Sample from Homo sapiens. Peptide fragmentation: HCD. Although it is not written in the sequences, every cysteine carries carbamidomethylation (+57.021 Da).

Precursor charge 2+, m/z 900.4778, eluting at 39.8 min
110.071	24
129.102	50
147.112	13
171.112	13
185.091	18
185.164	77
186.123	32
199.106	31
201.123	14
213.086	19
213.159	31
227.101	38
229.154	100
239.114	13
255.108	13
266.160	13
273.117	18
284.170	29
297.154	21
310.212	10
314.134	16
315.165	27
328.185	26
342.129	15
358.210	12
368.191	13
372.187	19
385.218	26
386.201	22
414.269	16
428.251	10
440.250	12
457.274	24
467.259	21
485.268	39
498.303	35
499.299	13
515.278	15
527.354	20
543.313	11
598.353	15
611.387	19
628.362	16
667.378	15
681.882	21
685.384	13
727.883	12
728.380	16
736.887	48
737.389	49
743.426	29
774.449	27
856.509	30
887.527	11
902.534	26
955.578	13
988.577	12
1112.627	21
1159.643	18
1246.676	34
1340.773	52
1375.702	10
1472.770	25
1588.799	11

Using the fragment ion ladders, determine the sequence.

With a charge of 2+, the precursor at m/z 900.4778 amounts to 1798.941 Da as a neutral molecule.

In the y series, reading runs from the C-terminus and begins at water plus a proton (19.018):
y1 147.112: +128.094 = K
y2 284.170: +137.058 = H
y3 385.218: +101.048 = T
y4 498.303: +113.085 = L/I
y5 611.387: +113.084 = L/I
y6 774.449: +163.062 = Y
y7 887.527: +113.078 = L/I
y8 988.577: +101.050 = T
y10 1159.643: +171.066 = a gap (could be G + N, in either order)
y11 1246.676: +87.033 = S
y13 1472.770: +226.094 = a gap (could be E + P, in either order)
Going from the last y ion to the whole peptide (MH+): 327.18 = a stretch that the mass alone does not identify

b-ion series, N-terminus onward, starting at 1.007 (a proton):
b2 213.159: +212.152 = a gap (could be L/I + V, in either order)
b3 328.185: +115.026 = D

These steps get as far as {212.152}D{226.094}S{171.066}TLYLLTHK, leaving the gaps open. L = Leu or Ile.

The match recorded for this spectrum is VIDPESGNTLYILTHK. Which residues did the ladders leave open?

- VI: calculated 212.152, observed 212.152
- PE: calculated 226.095, observed 226.094
- GN: calculated 171.064, observed 171.066
The whole peptide comes to 1798.947 Da, against 1798.941 measured.

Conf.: 0.99
Fragment annotation:
  147.112 y1+
  284.170 y2+
  385.218 y3+
  498.303 y4+
  611.387 y5+
  774.449 y6+
  887.527 y7+
  988.577 y8+
  1159.643 y10+
  1246.676 y11+
  1472.770 y13+
  736.887 y13++
  213.159 b2+
  328.185 b3+
  129.102 y1-H2O+
  266.160 y2-H2O+
  368.191 y3-NH3+
  727.883 y13-H2O++
  728.380 y13-NH3++
  185.164 a2+
  255.108 int GNT-H2O
  273.117 int GNT
  314.134 int PES
  342.129 int DPE
  386.201 int GNTL
  110.071 immonium H
  737.389 y13++ iso1